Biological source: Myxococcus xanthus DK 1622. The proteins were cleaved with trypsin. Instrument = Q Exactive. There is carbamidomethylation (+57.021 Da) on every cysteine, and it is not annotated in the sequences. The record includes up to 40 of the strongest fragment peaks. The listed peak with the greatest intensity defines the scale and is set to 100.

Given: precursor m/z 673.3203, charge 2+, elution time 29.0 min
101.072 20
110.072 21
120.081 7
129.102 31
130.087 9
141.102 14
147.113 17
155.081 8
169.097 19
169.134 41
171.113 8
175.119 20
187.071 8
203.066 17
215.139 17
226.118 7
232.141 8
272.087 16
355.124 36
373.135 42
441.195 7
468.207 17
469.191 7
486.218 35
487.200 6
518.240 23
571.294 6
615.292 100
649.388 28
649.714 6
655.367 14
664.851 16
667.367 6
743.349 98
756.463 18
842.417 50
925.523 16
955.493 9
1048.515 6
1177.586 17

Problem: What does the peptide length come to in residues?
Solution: 14 residues.

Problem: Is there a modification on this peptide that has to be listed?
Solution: Negative.

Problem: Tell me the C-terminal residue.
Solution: Lysine, K.

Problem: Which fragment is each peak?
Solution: 147.113 y1 +K; 518.240 y5; 615.292 y6 +P; 743.349 y8 +AG; 842.417 y9 +V; 955.493 y10 +L; 203.066 b2 +DS; 129.102 y1-H2O; 130.087 y1-NH3; 272.087 b3-H2O; 373.135 b4-H2O; 486.218 b5-H2O; 155.081 internal GP; 171.113 internal VA; 215.139 internal TL; 226.118 internal AGP

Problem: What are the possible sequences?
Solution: DSSTLVAGPPGCGK
Chance of being right: 0.90

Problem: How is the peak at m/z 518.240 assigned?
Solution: The identity of the m/z 518.240 peak is y5: the last 5 residues (PGCGK), charge 1+.

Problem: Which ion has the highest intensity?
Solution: Identity of m/z 615.292: y6 - the last 6 residues (PPGCGK), charge 1+.